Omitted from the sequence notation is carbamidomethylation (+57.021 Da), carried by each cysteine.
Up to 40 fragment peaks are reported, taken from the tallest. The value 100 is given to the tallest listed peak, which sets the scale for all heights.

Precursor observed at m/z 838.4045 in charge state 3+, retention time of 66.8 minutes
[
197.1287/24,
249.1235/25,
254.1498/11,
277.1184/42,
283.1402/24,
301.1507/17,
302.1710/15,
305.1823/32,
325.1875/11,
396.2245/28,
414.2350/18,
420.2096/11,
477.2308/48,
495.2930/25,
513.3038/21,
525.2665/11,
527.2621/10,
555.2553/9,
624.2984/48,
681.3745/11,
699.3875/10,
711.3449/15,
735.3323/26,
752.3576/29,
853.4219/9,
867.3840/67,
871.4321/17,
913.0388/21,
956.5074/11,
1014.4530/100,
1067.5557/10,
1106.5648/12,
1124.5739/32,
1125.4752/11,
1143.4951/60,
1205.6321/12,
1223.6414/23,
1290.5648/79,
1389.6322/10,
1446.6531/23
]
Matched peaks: {"y3": 305.18, "y4": 420.21, "y5": 477.23, "y6": 624.30, "y7": 752.36, "y8": 867.38, "y9": 1014.45, "y10": 1143.50, "y11": 1290.56, "y12": 1389.63, "y13": 1446.65, "b4": 301.15, "b5": 414.24, "b6": 513.30, "b7": 699.39, "b9": 871.43, "b11": 1067.56, "b12": 1124.57, "b13": 1223.64, "y7-NH3": 735.33, "y10-H2O": 1125.48, "b4-H2O": 283.14, "b5-H2O": 396.22, "b6-H2O": 495.29, "b7-H2O": 681.37, "b9-H2O": 853.42, "b12-H2O": 1106.56, "b13-H2O": 1205.63, "internal-PV": 197.13, "internal-FE-CO": 249.12, "internal-GPV": 254.15, "internal-FE": 277.12}
Proposed peptide: AAGTIVWN[Deamidated]GPVGVFEFDQFGN[Deamidated]GTK (prob. 0.95)
Modified residues: deamidation on N8 and deamidation on N21
Calculated mass: 2512.1911 Da
Precursor mass error: +0.2 ppm
Explained intensity: 90%
From protein: Phosphoglycerate kinase (pgk, Q0KE56)
Location: 311-334
Measured neutral mass: 2512.192 Da

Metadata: The analysed material came from Cupriavidus necator H16. Digestion enzyme: trypsin. Tandem mass spectra were obtained on Q Exactive HF by means of HCD fragmentation.